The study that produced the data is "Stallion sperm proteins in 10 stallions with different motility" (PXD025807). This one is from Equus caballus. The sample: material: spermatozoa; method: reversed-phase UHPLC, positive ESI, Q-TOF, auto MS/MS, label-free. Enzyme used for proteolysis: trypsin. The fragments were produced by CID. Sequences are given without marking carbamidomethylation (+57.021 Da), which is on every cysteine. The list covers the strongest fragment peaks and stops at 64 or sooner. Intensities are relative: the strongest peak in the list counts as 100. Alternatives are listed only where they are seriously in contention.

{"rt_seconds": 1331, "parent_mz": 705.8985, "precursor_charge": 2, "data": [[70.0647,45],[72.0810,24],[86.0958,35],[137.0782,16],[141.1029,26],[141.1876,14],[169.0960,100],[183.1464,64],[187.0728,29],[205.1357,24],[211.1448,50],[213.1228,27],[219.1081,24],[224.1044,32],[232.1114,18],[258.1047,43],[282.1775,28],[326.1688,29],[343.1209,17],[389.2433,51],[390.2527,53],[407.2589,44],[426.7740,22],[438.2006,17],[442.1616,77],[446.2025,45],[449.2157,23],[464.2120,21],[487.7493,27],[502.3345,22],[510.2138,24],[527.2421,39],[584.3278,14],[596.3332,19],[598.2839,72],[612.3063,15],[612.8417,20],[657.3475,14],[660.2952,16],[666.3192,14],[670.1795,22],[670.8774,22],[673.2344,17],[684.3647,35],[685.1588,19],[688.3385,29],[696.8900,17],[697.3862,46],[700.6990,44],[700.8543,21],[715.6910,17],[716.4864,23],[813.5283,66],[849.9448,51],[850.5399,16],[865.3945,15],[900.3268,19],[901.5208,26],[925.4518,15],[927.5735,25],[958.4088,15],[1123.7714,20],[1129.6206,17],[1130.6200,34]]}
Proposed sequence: APIDSNPITLTIR [high]
Precursor error: -3.8 ppm; Share of listed intensity explained: 35%; Cleavages seen: 6 of 12; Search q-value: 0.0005; Order not fixed by the main ion series: A1-P2, D4-S5, P7-T9, T11-R13
Annotation: b2 (169.0960); b6 (598.2839); y7 (813.5283); y3 (389.2433); parent-NH3++ (697.3862); P immonium (70.0647); y7++ (407.2589); internal-PIDSN (527.2421); L/I immonium (86.0958); internal-PID (326.1688); b3 (282.1775); a2 (141.1029); y8 (927.5735); y4 (502.3345); y11-H2O++ (612.8417); parent-H2O++ (696.8900); y10 (1129.6206)